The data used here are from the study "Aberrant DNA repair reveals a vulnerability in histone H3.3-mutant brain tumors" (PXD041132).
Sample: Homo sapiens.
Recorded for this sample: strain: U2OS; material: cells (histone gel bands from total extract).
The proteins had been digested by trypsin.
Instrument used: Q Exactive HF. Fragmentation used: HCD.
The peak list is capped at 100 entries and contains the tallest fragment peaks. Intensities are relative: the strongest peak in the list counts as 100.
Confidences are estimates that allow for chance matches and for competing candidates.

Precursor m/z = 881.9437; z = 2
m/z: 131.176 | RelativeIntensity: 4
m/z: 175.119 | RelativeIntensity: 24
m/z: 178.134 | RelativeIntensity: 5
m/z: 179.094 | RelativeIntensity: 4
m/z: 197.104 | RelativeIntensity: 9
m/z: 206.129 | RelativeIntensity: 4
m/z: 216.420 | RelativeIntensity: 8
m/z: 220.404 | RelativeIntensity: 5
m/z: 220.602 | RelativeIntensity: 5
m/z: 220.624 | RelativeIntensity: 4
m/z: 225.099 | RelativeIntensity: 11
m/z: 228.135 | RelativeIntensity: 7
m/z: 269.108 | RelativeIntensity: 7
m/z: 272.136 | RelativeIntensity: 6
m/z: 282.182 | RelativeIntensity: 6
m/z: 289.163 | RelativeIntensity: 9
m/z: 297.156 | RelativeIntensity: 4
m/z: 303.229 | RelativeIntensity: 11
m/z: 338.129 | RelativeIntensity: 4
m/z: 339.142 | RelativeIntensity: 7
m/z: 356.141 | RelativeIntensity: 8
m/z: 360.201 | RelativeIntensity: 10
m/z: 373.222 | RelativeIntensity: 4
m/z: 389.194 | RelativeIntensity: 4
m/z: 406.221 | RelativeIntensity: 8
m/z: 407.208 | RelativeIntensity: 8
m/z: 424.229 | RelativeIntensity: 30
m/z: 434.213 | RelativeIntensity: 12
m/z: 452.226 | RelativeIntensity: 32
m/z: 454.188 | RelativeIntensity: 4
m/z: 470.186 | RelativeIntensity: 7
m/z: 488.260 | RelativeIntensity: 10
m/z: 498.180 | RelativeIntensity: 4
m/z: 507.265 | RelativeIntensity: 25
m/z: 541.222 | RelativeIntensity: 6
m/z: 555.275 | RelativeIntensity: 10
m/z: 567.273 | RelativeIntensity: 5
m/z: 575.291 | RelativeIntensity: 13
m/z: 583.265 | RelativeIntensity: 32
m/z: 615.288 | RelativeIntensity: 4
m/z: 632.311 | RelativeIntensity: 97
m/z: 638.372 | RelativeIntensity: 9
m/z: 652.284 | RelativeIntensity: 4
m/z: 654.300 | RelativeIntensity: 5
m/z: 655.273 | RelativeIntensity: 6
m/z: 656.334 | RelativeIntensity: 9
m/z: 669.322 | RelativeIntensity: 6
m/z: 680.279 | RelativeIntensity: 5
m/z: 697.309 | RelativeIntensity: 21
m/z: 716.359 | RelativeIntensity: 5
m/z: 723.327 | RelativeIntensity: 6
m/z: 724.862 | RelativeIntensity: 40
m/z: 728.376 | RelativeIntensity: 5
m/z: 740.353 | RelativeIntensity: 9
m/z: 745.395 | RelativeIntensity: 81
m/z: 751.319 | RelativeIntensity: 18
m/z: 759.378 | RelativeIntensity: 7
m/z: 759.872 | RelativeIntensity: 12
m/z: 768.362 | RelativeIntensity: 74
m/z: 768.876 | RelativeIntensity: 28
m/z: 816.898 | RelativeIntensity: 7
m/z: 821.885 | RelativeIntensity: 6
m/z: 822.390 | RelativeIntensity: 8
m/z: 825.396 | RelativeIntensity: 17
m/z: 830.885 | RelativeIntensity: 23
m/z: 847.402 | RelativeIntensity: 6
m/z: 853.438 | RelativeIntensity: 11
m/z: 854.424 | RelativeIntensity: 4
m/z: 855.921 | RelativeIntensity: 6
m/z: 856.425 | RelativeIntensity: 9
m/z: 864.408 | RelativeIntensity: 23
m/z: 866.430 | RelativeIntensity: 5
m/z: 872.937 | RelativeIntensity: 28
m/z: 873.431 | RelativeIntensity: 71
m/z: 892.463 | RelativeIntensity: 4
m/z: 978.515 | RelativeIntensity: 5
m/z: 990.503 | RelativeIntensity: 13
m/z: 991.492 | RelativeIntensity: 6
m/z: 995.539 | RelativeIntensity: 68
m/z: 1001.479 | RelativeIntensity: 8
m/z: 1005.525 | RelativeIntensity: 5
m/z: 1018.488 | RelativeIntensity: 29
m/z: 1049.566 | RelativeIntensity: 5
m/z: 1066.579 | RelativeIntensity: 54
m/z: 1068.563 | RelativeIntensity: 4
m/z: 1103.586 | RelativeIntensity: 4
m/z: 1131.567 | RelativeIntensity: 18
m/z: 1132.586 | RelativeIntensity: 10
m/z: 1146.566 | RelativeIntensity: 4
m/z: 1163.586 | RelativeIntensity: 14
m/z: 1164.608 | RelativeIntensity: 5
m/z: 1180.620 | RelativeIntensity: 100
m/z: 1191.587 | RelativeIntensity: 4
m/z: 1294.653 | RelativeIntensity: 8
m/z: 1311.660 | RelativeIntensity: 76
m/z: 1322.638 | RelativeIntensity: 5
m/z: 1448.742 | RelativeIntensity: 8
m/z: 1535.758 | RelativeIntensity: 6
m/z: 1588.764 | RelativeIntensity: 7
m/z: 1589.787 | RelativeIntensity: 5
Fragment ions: 1180.620 y11, 632.311 y6, 745.395 y7, 1311.660 y12, 873.431 precursor-NH3²⁺, 995.539 y9, 1066.579 y10, 724.862 y13²⁺, 452.226 b4, 583.265 b5, 424.229 a4, 1018.488 b9, 872.937 precursor-H2O²⁺, 175.119 y1, 864.408 b8-NH3, 697.309 b6, 751.319 b7-NH3, 1131.567 b10, 825.396 y15²⁺, 1163.586 y11-NH3, 575.291 y5, 434.213 b4-H2O, 759.872 y14-NH3²⁺, 225.099 internal SH, 360.201 y3, 488.260 y4, 555.275 a5, 289.163 y2, 197.104 internal SH-CO, 656.334 y12²⁺, 356.141 internal SHM, 816.898 y15-NH3²⁺, 1588.764 b15, 759.378 y14-H2O²⁺, 269.108 internal HM, 470.186 internal NSHM, 228.135 b2, 339.142 internal NSH, 1535.758 y14, 272.136 y2-NH3, 716.359 y13-NH3²⁺, 978.515 y9-NH3, 680.279 b6-NH3, 728.376 y7-NH3, 1103.586 a10, 297.156 b3-H2O, 615.288 y6-NH3, 454.188 internal HMNA, 338.129 internal SHM-H2O
Proposed peptide: LNSHMNALHLGSQANR
ID confidence: 0.99
Theoretical neutral mass: 1761.8693 Da; Precursor mass error: +2.0 ppm; Matched intensity: 71%; Cleavages seen: 14 of 15; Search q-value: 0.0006; Source protein: Glucose-6-phosphate 1-dehydrogenase (G6PD, P11413); Neutral mass: 1761.873 Da; Order not fixed by the main ion series: L8-H9